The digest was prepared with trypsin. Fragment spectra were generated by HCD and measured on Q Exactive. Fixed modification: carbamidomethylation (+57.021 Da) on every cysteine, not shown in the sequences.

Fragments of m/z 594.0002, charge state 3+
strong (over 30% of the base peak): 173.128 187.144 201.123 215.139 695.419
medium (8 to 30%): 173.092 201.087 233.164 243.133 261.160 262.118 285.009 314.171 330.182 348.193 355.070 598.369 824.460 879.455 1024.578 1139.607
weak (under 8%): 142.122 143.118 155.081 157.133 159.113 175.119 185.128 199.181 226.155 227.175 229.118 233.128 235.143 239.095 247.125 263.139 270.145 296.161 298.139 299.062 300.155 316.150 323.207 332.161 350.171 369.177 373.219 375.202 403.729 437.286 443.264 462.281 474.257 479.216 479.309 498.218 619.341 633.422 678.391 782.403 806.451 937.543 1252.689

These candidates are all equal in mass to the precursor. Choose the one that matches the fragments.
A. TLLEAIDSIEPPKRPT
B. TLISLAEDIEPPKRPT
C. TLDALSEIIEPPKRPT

A = TLLEAIDSIEPPKRPT.

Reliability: secure
Labelled peaks: 157.13: internal AI-28; 173.09: internal EA-28; 173.13: internal SI-28; 185.13: internal AI; 187.14: a2; 199.18: internal LL-28; 201.09: internal EA; 201.12: internal SI; 215.14: b2; 226.16: internal PK; 227.18: internal LL; 229.12: internal ID; 243.13: internal LE; 296.16: internal LEA-18; 298.14: internal IDS-18; 300.16: internal AID; 314.17: internal LEA; 316.15: internal IDS; 323.21: internal PPK; 373.22: y3; 403.73: y7-18^2+; 479.31: internal PPKR; 598.37: y5; 678.39: y6-17; 695.42: y6; 806.45: y7-18; 824.46: y7; 937.54: y8; 1024.58: y9; 1139.61: y10; 1252.69: y11